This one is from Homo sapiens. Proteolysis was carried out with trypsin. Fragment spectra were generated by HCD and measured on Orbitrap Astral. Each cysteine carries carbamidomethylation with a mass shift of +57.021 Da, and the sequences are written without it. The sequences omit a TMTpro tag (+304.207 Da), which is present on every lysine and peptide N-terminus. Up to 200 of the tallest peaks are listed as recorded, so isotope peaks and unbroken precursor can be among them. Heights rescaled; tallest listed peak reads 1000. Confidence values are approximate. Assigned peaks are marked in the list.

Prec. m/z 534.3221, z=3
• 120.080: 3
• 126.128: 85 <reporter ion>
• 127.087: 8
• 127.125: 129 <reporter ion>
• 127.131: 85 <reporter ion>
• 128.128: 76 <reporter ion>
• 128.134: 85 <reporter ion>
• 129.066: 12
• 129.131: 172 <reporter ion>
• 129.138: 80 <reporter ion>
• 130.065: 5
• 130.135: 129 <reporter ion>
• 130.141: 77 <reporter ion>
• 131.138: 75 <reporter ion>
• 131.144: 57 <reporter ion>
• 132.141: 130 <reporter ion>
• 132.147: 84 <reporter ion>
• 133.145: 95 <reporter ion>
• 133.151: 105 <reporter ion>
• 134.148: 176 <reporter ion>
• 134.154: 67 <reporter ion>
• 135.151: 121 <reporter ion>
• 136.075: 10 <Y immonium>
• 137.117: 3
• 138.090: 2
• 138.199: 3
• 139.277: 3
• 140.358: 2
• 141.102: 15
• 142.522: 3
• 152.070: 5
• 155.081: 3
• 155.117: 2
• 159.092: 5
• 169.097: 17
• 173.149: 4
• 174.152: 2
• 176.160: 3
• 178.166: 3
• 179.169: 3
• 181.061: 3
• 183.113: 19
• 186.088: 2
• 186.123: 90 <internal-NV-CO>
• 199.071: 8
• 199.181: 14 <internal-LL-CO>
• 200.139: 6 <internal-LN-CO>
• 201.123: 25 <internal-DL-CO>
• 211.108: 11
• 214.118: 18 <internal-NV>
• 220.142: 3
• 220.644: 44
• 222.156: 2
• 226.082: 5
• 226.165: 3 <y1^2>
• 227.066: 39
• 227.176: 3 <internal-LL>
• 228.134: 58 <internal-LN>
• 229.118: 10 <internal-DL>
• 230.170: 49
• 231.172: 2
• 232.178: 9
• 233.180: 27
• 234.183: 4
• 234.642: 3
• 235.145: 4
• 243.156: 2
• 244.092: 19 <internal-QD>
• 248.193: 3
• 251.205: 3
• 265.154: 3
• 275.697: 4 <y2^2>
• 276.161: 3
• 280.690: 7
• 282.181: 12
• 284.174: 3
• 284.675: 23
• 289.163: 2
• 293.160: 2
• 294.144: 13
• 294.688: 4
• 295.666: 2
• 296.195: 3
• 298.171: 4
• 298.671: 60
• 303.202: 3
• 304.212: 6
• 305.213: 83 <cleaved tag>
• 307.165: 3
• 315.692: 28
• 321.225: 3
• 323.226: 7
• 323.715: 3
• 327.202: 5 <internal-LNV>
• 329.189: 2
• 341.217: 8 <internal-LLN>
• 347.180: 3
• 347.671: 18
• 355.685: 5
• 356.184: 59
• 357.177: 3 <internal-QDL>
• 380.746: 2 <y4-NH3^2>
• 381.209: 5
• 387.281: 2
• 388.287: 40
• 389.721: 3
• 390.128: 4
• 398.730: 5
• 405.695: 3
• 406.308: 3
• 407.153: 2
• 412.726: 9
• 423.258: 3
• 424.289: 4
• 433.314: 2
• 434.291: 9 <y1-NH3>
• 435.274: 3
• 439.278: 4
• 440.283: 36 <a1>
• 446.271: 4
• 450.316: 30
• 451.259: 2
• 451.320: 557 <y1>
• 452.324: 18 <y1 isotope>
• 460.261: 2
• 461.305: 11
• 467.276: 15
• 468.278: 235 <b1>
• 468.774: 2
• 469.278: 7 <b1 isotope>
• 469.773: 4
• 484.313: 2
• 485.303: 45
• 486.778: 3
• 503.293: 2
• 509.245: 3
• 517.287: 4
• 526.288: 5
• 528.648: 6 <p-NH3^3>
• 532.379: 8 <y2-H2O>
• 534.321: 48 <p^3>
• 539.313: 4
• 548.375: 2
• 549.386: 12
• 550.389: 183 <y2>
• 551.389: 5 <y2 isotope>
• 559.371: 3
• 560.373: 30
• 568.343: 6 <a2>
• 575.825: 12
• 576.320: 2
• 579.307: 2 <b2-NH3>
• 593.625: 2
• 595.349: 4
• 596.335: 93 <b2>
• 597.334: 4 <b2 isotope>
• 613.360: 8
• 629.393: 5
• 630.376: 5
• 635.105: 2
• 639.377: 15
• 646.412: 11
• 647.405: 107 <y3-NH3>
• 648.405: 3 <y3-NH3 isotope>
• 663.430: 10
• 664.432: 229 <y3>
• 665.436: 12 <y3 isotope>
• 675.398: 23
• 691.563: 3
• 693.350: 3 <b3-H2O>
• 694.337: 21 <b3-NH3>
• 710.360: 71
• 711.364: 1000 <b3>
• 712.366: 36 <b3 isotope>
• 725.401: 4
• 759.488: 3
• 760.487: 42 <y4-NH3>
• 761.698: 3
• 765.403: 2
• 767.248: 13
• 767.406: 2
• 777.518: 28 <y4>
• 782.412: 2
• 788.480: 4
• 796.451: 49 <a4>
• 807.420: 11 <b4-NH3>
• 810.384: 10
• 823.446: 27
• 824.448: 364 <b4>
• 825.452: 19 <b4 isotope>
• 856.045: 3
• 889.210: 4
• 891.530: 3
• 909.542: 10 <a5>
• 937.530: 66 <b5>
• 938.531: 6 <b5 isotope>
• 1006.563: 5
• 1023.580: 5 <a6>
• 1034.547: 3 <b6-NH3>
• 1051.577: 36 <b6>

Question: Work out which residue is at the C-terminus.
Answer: That is lysine (K).

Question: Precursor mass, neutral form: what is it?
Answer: In daltons, 1599.944, from (m/z − 1.00728) × 3.

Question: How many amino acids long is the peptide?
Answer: It contains 8 residues.

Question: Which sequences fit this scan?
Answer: YQDLLNVK
Chance of being right: 0.99

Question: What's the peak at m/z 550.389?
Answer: The signal at m/z 550.389 is annotated y2: the last 2 residues (VK), charge 1+.

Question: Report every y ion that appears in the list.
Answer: y1, y2, y3 and y4.

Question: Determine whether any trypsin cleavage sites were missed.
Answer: No site was missed.

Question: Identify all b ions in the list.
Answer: b1, b2, b3, b4, b5 and b6.